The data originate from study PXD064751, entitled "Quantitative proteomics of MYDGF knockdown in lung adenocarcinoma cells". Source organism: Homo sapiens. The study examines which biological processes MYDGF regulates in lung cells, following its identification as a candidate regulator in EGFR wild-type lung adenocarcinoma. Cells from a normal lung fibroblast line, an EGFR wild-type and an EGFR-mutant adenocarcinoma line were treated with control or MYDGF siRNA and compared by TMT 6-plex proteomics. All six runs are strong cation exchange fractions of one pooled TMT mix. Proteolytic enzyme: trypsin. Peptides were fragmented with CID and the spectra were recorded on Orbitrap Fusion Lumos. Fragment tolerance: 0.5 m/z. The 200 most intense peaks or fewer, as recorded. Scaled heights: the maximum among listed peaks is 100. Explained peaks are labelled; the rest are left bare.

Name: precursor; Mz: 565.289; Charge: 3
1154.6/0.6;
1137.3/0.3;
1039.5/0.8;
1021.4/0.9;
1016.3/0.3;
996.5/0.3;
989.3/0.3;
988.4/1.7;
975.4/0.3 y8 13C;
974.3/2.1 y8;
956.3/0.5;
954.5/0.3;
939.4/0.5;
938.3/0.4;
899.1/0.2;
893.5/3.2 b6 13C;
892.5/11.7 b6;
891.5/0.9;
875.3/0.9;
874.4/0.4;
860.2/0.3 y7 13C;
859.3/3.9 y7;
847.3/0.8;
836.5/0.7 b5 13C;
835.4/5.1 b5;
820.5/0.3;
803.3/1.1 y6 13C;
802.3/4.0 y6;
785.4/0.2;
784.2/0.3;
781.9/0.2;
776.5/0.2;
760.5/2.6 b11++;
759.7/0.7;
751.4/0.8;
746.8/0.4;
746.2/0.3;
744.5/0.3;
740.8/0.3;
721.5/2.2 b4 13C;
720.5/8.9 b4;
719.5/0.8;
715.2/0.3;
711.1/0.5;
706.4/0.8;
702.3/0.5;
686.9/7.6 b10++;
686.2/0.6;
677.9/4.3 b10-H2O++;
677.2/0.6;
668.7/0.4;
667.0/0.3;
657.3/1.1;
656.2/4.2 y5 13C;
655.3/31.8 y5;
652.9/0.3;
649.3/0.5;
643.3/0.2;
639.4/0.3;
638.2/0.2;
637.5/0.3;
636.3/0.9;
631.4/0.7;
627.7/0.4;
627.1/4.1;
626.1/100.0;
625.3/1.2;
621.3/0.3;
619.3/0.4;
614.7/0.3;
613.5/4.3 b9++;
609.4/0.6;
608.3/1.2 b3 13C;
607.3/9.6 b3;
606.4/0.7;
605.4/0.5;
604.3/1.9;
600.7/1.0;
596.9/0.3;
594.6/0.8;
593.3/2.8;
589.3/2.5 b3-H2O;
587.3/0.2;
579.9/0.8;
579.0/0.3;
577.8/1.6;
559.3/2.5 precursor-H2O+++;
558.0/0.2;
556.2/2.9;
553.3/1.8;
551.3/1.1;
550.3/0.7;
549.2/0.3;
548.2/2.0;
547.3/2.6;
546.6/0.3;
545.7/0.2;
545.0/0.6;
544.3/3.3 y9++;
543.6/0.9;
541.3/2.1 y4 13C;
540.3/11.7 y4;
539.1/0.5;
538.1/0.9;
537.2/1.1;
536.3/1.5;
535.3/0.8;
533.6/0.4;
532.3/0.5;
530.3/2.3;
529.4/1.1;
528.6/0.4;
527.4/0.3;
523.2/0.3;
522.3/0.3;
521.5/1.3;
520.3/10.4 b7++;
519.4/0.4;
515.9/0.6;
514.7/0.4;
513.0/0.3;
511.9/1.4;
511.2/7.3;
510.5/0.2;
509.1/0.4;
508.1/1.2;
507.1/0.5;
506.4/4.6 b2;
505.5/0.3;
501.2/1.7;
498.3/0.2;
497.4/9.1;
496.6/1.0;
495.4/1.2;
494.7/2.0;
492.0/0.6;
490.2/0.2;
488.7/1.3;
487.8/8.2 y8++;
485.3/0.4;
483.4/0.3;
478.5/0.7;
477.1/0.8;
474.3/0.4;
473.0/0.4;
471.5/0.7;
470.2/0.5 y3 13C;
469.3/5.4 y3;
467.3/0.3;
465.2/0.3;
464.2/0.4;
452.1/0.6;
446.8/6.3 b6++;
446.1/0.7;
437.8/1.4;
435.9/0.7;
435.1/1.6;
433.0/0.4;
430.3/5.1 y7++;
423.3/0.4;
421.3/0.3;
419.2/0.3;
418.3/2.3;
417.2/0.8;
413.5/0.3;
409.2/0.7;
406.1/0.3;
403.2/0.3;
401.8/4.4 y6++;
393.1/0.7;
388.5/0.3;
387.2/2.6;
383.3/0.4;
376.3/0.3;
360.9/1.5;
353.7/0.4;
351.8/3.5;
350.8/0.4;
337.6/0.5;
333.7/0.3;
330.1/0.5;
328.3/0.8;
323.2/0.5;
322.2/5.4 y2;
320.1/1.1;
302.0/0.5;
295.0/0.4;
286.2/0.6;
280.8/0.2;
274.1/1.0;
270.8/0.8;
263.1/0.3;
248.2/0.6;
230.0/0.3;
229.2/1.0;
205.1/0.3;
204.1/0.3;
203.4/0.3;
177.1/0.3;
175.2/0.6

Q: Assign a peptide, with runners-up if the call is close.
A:
#1 (tmt)-YLTLDGFDAM(ox)FR - firm